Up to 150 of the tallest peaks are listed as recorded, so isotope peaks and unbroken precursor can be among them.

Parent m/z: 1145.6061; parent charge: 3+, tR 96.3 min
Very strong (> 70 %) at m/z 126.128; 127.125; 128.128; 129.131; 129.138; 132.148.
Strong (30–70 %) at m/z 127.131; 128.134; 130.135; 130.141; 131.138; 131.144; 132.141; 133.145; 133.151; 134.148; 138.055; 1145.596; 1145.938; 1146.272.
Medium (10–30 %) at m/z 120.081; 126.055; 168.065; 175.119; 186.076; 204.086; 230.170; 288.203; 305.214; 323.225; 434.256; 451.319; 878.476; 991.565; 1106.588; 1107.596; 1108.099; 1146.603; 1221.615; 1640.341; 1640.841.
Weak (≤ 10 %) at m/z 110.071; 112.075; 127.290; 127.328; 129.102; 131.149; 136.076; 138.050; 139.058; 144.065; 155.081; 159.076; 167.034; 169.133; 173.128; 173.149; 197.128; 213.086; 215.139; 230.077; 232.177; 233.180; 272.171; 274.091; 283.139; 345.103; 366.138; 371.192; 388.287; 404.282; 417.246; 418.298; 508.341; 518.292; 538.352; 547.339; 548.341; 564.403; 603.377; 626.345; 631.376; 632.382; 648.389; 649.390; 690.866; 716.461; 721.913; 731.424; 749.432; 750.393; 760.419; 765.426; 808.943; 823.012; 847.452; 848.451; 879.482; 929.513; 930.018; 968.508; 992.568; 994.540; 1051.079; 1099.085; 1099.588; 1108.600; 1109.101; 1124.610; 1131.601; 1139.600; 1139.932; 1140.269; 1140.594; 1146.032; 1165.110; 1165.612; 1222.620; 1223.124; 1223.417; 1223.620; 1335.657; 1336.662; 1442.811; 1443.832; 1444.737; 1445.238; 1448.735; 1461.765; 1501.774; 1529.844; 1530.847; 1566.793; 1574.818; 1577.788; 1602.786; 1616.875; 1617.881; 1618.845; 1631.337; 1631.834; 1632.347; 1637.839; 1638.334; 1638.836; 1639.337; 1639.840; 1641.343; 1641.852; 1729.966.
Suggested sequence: (+304.21)-ELTTEIDN(+0.98)NIEQISSYK(+304.21)SEITELR
ID confidence: 99%
Other possibilities: none
Modifications: a TMTpro tag on the N-terminus, deamidation on N8 and a TMTpro tag on K17 | Molecular formula: C136[13C]14H246N32[15N]4O54 | Calculated monoisotopic mass: 3433.7961 Da | Share of listed intensity explained: 74% | Backbone bonds with an ion: 22 of 23 | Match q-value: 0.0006 | Protein match: Keratin, type I cytoskeletal 10 (KRT10, P13645) | Neutral mass: 3433.796 Da | Order not fixed by the main ion series: Y16-K17
Peak identities: 132.15 reporter, 128.13 reporter, 126.13 reporter, 129.13 reporter, 127.13 reporter, 129.14 reporter, 128.13 reporter, 132.14 reporter, 134.15 reporter, 131.14 reporter, 130.14 reporter, 131.14 reporter, 133.15 reporter, 127.13 reporter, 130.14 reporter, 133.15 reporter, 1107.60 y16^2, 175.12 y1, 878.48 b5, 1221.62 b8, 1106.59 b7, 305.21 cleaved tag, 1108.10 y16^2 isotope, 434.26 b1, 288.20 y2, 991.57 b6, 1165.61 y17^2 isotope, 1222.62 b8 isotope, 1616.88 y11, 1139.93 parent-18^3 isotope, 648.39 b3, 547.34 b2, 1165.11 y17^2, 847.45 y7, 136.08 imm(Y), 1617.88 y11 isotope, 1140.27 parent-18^3 2nd isotope, 749.43 b4, 631.38 y5, 808.94 y11^2, 929.51 y13^2, 1108.60 y16^2 2nd isotope, 879.48 b5 isotope, 1335.66 b9, 1529.84 y10, 1530.85 y10 isotope, 1139.60 parent-18^3, 992.57 b6 isotope, 765.43 y10^2, 518.29 y4, 345.10 int DN(+0.98)N, 1223.62 b8 2nd isotope, 230.08 int N(+0.98)N, 930.02 y13^2 isotope, 1577.79 b11, 131.15 reporter, 1336.66 b9 isotope, 371.19 int IEQ, 1729.97 y12, 1109.10 y16^2 3rd isotope, 848.45 y7 isotope, 649.39 b3 isotope, 1444.74 y22^2, 1140.59 parent-18^3 3rd isotope, 1448.74 b10, 731.42 b4-18, 721.91 y9^2, 1442.81 y9, 197.13 int LT-18, 1099.09 y16-17^2, 1445.24 y22^2 isotope, 1099.59 y16-17^2 isotope, 760.42 y6, 632.38 y5 isotope, 417.25 y3, 548.34 b2 isotope, 215.14 int LT

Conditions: The sample material stems from Homo sapiens. Proteins were subjected to digestion with trypsin. These are HCD spectra acquired on Orbitrap Exploris 480.